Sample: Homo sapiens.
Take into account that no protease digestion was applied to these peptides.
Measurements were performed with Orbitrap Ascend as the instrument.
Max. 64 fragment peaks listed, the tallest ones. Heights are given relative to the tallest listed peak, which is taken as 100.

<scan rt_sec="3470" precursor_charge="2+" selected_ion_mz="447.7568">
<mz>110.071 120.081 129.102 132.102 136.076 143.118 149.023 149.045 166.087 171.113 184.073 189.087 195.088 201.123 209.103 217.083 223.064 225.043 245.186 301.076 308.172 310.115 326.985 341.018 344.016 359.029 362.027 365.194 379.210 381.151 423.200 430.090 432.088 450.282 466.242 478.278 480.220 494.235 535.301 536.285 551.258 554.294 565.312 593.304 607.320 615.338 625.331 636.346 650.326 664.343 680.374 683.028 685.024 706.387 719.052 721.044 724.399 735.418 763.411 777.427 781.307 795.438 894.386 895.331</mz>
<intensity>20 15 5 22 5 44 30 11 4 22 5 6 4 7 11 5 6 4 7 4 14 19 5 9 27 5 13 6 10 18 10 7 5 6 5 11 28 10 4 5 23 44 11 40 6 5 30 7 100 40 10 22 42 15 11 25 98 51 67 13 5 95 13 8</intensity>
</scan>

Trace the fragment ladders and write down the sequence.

In neutral form, the 2+ precursor at m/z 447.7568 has a mass of 893.499 Da.

For the y series, read from the C-terminus and start from water plus a proton (19.018):
y1 132.102: +113.084 = L/I
y2 245.186: +113.084 = L/I
y? 554.294: +309.108 = a gap, not read here
y? 625.331: +71.037 = A
y? 724.399: +99.068 = V
y? 795.438: +71.039 = A
The last y ion falls 99.07 short of MH+, which corresponds to V

b ladder, read from the N-terminal end, beginning with a proton (1.007):
b2 171.113: +170.106 = a mass that would fit A + V, or G + L/I
b? 478.278: +307.165 = a gap, not read here
b? 535.301: +57.023 = G
b? 650.326: +115.025 = D
b? 763.411: +113.085 = L/I
How far from the last b ion to MH+ minus water? 113.08 = L/I

Given the precursor mass, the b ion at 478.278 and the y ion at 554.294 break bonds that are 137.06 apart: H

The matching sequence is VAVAHGDLL, which has a calculated mass of 893.497 Da. These steps cannot tell L from I.

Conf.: 99%
Labelled peaks: 132.102 [y1], 245.186 [y2], 554.294 [y5], 625.331 [y6], 724.399 [y7], 795.438 [y8], 171.113 [b2], 478.278 [b5], 535.301 [b6], 650.326 [b7], 763.411 [b8], 536.285 [y5-H2O], 607.320 [y6-H2O], 706.387 [y7-H2O], 777.427 [y8-H2O], 143.118 [a2], 450.282 [a5], 735.418 [a8], 195.088 [int(HG)], 209.103 [int(AH)], 308.172 [int(VAH)], 310.115 [int(HGD)], 365.194 [int(VAHG)], 379.210 [int(AVAH)], 381.151 [int(AHGD)], 423.200 [int(HGDL)], 110.071 [immonium H]